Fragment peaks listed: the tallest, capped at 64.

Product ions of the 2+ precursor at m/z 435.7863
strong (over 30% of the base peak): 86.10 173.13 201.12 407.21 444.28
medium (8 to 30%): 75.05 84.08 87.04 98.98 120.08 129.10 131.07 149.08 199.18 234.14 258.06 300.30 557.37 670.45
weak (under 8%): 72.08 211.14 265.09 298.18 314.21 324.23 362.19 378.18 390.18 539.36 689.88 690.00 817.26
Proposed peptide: SLILPLSK 0.95
Elemental formula: C41H75N9O11
Calculated monoisotopic mass: 869.5586 Da
Error: -0.6 ppm
Share of listed intensity explained: 68%
Bonds covered: 4 of 7
Species: Plasmodium falciparum
Observed mass: 869.558 Da
Stretches of unproven order: S1-L2, P5-L6, S7-K8
Annotation:
- 84.08: Imm-K-NH3
- 86.10: Imm-L/I
- 129.10: y_1-H2O
- 173.13: a_2
- 201.12: b_2
- 211.14: internal-LP
- 234.14: y_2
- 298.18: internal-PLS
- 314.21: b_3
- 324.23: internal-ILP
- 444.28: y_4
- 539.36: y_5-H2O
- 557.37: y_5
- 670.45: y_6

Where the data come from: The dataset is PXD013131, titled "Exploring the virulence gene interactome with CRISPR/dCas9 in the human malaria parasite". Taxonomy: Plasmodium falciparum 3D7. The study identifies proteins associated with var virulence gene regulatory elements in Plasmodium falciparum by targeting a tagged, catalytically inactive Cas9 to var promoters or introns, cross-linking, and immunoprecipitating chromatin for label-free proteomics. A non-targeted dCas9 strain served as background control, with replicate immunoprecipitations per strain. Sample details: strain: 3D7. Proteolysis was carried out with trypsin. Instrument: Q Exactive HF-X; fragmentation: HCD.